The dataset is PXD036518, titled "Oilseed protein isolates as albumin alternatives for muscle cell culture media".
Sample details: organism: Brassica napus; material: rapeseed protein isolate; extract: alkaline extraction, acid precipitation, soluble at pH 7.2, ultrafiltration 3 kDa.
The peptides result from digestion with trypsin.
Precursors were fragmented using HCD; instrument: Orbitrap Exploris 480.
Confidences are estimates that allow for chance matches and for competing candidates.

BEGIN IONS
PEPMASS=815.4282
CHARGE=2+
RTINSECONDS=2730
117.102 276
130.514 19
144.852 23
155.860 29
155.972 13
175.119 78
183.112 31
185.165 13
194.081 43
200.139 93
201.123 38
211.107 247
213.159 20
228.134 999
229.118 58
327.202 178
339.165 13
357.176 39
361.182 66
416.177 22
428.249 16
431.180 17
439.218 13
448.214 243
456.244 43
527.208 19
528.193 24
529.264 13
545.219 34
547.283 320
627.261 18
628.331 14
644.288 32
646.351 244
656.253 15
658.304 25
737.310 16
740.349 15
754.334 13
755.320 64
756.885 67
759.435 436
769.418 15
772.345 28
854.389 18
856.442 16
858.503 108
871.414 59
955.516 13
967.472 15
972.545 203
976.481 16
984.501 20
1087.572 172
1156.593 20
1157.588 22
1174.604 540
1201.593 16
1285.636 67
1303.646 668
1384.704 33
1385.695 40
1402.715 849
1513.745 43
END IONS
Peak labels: {"y1": 175.119, "int. VL-CO": 185.165, "a2": 200.139, "int. VE-CO": 201.123, "b2-NH3": 211.107, "int. VL": 213.159, "b2": 228.134, "int. VE": 229.118, "b3": 327.202, "int. QVE-H2O": 339.165, "int. QVE": 357.176, "y3": 361.182, "int. SDNV": 416.177, "a4": 428.249, "b4-NH3": 439.218, "y4": 448.214, "b4": 456.244, "y5": 547.283, "y6": 646.351, "b6": 658.304, "b7-H2O": 754.334, "b7-NH3": 755.320, "y14-H2O++": 756.885, "y7": 759.435, "b7": 772.345, "b8-NH3": 854.389, "y8": 858.503, "b8": 871.414, "y9-NH3": 955.516, "b9-NH3": 967.472, "y9": 972.545, "b9": 984.501, "y10": 1087.572, "y11-H2O": 1156.593, "y11-NH3": 1157.588, "y11": 1174.604, "y12-H2O": 1285.636, "y12": 1303.646, "y13-H2O": 1384.704, "y13-NH3": 1385.695, "y13": 1402.715, "y14-NH3": 1513.745}
Best match: VQVESDNVLVVSGER
Confidence: 0.99
Could also be: none close
PTMs: none | Precursor mass error: +3.0 ppm | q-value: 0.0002 | Source protein: (rape) hypothetical protein (DARMORV10_A10P25740.1, I7DDY9) | Organism: Brassica napus | Observed mass: 1628.842 Da | Order not shown by the fragments: V1-Q2, G13-E14